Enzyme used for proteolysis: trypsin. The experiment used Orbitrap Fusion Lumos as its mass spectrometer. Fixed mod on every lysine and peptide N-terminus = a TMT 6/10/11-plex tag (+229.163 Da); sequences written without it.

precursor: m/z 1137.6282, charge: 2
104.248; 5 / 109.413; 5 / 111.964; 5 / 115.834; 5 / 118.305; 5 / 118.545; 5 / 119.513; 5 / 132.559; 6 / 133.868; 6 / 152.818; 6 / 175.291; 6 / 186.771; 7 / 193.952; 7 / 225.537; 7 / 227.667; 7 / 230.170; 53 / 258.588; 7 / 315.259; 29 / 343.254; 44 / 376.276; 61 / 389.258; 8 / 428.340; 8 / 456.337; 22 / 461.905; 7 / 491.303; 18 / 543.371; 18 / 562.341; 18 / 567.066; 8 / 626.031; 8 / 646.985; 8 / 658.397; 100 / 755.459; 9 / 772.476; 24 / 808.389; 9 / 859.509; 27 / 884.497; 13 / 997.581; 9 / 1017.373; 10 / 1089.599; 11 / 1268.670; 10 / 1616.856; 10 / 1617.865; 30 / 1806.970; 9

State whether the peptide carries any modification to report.
Negative.

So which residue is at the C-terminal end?
That is lysine (K).

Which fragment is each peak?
{"y1 +K": 376.276, "y2 +D": 491.303, "y3 +A": 562.341, "y5 +PL": 772.476, "y6 +S": 859.509, "y8 +TE": 1089.599, "y13": 1616.856, "b1 +L": 343.254, "b2 +L": 456.337, "b3 +S": 543.371, "b4 +D": 658.397, "b6 +PE": 884.497, "b7 +L": 997.581, "a1": 315.259, "a2": 428.340, "intact tag": 230.170}

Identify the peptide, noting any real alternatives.
LLSDPELSTTESPLADK [99%]

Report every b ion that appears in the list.
b1, b2, b3, b4, b6 and b7.

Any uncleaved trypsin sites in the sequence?
None were missed.

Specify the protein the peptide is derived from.
SAM domain-containing protein (A0A8C0RHT3), residues 779 to 795 (not unique: other genes encoding it, 4).

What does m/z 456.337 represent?
The annotation at m/z 456.337 is b2, which stands for the first 2 residues (LL), charge 1+.